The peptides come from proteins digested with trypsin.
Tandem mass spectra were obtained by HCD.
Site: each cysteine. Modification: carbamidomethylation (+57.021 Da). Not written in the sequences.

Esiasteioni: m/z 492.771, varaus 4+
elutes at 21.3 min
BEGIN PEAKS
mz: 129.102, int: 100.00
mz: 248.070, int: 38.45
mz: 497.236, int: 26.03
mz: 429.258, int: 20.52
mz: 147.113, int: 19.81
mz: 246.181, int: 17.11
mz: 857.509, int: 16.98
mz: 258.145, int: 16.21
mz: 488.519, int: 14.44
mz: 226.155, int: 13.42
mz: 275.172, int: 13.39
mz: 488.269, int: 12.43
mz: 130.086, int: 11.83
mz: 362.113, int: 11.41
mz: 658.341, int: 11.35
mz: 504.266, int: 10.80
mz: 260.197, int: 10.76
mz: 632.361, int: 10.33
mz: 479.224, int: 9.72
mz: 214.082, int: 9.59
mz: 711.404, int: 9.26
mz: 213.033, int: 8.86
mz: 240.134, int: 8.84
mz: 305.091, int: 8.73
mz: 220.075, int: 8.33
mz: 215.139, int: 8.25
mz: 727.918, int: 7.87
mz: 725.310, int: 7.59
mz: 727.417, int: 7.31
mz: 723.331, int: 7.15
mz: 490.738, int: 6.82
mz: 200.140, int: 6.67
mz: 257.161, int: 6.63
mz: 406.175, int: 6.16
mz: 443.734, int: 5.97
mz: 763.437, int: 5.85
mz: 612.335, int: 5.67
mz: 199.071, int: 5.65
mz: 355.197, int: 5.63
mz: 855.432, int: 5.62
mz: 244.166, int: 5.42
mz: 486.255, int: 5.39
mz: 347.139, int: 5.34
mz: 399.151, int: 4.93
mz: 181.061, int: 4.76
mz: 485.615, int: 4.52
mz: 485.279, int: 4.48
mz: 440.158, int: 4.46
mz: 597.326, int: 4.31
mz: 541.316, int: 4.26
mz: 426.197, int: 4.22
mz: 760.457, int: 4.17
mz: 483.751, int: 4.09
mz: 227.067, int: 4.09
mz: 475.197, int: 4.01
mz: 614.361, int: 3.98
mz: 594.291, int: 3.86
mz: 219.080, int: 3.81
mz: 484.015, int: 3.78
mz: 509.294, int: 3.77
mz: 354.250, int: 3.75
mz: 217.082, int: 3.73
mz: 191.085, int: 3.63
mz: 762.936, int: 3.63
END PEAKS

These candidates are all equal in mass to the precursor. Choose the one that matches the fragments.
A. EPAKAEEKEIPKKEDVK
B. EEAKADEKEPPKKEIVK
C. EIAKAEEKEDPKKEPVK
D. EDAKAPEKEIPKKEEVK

Final answer: D, EDAKAPEKEIPKKEEVK.

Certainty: 99%
Marked peaks:
ion	m/z
y1-H2O	129.102
y1-NH3	130.086
y1	147.113
a2	217.082
b2-H2O	227.067
y2	246.181
int PKK	354.250
int PEK	355.197
b4-H2O	426.197
y7²⁺	429.258
y12³⁺	485.279
y12³⁺ isotope	485.615
y4-H2O	486.255
precursor-H2O⁴⁺	488.269
precursor-NH3⁴⁺	488.519
b9-H2O²⁺	490.738
b5-H2O	497.236
y4	504.266
y9-H2O²⁺	541.316
b6-H2O	594.291
int PEKEI	597.326
int PKKEE	612.335
y5	632.361
int PKKEEV	711.404
b7-H2O	723.331
y12²⁺	727.417
y12²⁺ isotope	727.918
y6	760.457
y13²⁺	762.936
y13²⁺ isotope	763.437
y7	857.509